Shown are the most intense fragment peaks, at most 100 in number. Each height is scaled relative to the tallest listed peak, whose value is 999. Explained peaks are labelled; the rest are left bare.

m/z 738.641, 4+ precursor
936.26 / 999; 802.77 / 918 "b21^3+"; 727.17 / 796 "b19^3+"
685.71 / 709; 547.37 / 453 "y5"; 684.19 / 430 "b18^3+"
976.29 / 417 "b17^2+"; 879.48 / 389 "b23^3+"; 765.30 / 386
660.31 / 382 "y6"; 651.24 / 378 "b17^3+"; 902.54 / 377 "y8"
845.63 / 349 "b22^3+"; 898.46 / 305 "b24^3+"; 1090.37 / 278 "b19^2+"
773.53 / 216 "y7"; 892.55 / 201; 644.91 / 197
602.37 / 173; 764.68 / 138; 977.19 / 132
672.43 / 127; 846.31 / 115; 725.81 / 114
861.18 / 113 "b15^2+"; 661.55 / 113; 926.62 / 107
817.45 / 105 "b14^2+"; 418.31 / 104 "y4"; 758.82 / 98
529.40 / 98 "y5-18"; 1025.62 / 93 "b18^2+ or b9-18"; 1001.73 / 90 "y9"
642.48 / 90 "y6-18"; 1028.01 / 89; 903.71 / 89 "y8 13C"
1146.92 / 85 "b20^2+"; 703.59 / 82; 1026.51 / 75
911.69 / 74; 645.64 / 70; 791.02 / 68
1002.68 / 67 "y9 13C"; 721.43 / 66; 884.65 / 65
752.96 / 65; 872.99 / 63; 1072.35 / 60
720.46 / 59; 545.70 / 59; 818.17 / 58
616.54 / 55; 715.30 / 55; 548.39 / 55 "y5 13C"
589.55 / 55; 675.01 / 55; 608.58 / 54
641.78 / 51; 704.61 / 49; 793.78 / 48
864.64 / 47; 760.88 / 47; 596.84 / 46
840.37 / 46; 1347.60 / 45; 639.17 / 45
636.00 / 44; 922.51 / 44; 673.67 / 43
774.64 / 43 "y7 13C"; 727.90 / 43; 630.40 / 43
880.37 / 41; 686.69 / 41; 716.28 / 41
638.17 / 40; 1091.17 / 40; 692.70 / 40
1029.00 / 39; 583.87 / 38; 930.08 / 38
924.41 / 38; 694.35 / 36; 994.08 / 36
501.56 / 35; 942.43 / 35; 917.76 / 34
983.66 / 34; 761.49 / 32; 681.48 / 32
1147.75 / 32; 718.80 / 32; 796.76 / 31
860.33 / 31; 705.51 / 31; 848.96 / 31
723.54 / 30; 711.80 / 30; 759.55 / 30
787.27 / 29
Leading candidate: KDPIHRQAPSFDQLSTEVEILETGIK
Estimated probability: 99%
Modifications: none
Molecular formula: C130H211N35O43
Calculated monoisotopic mass: 2950.5400 Da
Source protein: ATP synthase subunit beta (atpD, P37809)
Location: 115-140
Species: Bacillus subtilis

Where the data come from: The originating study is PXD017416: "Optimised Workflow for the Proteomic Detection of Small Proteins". Species: Bacillus subtilis subsp. subtilis str. 168. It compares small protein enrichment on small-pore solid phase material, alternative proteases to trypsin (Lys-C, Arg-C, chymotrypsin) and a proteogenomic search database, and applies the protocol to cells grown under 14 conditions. Sample conditions: strain: 168 trp+; material: cells (intracellular proteins); extract: Lys-C digest; method: LTQ Orbitrap Elite, CID. Proteolysis was carried out with trypsin. Method used for fragmentation: CID. Fragment masses are of low resolution, good to about 0.5 m/z.